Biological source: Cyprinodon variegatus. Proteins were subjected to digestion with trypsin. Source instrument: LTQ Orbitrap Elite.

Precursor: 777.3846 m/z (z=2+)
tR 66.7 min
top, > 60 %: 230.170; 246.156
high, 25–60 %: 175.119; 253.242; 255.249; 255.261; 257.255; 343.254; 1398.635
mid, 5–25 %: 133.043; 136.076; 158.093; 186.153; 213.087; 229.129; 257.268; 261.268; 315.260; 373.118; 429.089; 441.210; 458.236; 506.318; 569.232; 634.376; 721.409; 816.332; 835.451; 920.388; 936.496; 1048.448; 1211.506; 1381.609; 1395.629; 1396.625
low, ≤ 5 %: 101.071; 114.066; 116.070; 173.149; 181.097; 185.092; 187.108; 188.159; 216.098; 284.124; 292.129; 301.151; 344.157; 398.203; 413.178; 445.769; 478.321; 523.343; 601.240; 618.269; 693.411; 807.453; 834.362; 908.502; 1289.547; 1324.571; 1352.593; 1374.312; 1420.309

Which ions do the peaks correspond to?
  175.119 y1 +R
  246.156 y2 +A
  458.236 y4 +PD
  618.269 y5 +C[+57.0215]
  920.388 y8 +SNT
  1048.448 y9 +Q
  1211.506 y10 +Y
  343.254 b1 +[+229.1629]-L
  506.318 b2 +Y
  634.376 b3 +Q
  721.409 b4 +S
  835.451 b5 +N
  936.496 b6 +T
  158.093 y1-NH3
  229.129 y2-NH3
  344.157 y3-NH3
  441.210 y4-NH3
  601.240 y5-NH3
  816.332 y7-NH3
  315.260 a1
  478.321 a2
  693.411 a4
  807.453 a5
  908.502 a6
  185.092 int(PD-CO)
  213.087 int(PD)
  216.098 int(QS)
  284.124 int(PDA)
  292.129 int(YQ)
  373.118 int(C[+57.0215]PD)
  101.071 immonium Q
  133.043 immonium C(cam)
  136.076 immonium Y
  230.170 cleaved tag

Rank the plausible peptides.
[+229.1629]-LYQSNTC[+57.0215]PDAR
Est. probability: 0.99